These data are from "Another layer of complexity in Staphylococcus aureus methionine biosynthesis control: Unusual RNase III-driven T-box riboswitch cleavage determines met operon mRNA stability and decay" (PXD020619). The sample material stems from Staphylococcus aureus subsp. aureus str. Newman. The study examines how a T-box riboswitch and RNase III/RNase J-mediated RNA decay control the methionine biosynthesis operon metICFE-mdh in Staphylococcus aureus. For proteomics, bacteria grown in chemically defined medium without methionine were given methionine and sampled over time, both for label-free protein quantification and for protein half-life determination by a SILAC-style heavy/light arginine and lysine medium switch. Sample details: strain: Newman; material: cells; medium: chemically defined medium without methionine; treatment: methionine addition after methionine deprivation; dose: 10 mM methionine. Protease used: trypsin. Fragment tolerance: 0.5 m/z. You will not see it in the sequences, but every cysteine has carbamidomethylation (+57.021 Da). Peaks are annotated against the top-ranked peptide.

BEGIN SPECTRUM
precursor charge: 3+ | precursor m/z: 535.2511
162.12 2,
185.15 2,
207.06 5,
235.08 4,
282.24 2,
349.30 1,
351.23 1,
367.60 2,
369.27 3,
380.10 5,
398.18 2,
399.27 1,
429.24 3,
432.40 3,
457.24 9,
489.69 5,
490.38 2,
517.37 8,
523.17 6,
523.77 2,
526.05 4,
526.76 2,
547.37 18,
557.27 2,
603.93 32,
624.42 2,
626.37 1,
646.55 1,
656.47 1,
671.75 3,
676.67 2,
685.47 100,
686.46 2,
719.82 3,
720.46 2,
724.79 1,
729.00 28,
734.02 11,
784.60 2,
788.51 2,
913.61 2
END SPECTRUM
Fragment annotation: 185.15 [y(1)] | 207.06 [a(2)] | 235.08 [b(2)] | 367.60 [y(6)++] | 380.10 [b(3)-H2O] | 432.40 [y(7)++] | 457.24 [y(11)+++] | 489.69 [y(8)++] | 547.37 [y(9)++] | 603.93 [y(10)++] | 685.47 [y(11)++] | 719.82 [y(12)-H2O++] | 729.00 [y(12)++] | 734.02 [y(6)]
Possible sequences:
1. FSYIDDEANNHLR[Label:13C(6)15N(4)] - 99%
PTMs: a heavy SILAC label on R13
Formula: C63[13C]6H100N16[15N]4O24
Calculated monoisotopic mass: 1602.7302 Da
Precursor mass error: +0.8 ppm
Explained intensity: 78%
Protein: Oligopeptide ABC transporter, ATP-binding protein (oppF, A0A0H3KBU5)
Protein positions: 271-283
Precursor neutral mass: 1602.731 Da
Residues whose order the peaks leave open: A8-L12